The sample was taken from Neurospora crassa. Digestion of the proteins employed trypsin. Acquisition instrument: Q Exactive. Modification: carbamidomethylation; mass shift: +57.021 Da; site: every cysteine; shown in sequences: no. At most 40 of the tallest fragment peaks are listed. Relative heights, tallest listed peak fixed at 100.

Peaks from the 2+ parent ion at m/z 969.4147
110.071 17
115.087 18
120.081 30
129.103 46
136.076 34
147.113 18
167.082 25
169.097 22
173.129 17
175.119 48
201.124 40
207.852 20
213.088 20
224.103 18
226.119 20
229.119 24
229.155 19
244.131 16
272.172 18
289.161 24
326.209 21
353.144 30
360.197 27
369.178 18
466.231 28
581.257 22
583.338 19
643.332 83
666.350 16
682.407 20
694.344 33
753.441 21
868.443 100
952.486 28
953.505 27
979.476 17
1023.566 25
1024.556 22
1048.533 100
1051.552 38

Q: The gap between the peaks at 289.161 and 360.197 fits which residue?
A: The match is alanine (A): gap 71.036, residue mass 71.037.

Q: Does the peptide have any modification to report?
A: Yes. What should be reported: phosphorylation on S4 and phosphorylation on T9.

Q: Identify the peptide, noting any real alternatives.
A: DLAS(ph)PDLPT(ph)PGAPWAGGR 0.99

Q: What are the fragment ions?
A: 868.443 is y9 | 1048.533 is y11-H3PO4 | 643.332 is y6 | 175.119 is y1 | 201.124 is a2 | 694.344 is b7-H3PO4 | 466.231 is b5-H3PO4 | 360.197 is y4 | 229.119 is b2 | 289.161 is y3 | 581.257 is b6-H3PO4 | 169.097 is internal-AP | 213.088 is internal-PD | 226.119 is internal-PGA | 369.178 is b4-H3PO4

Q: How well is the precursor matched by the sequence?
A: m/z calculated: 969.4134. Resulting error: +1.4 ppm.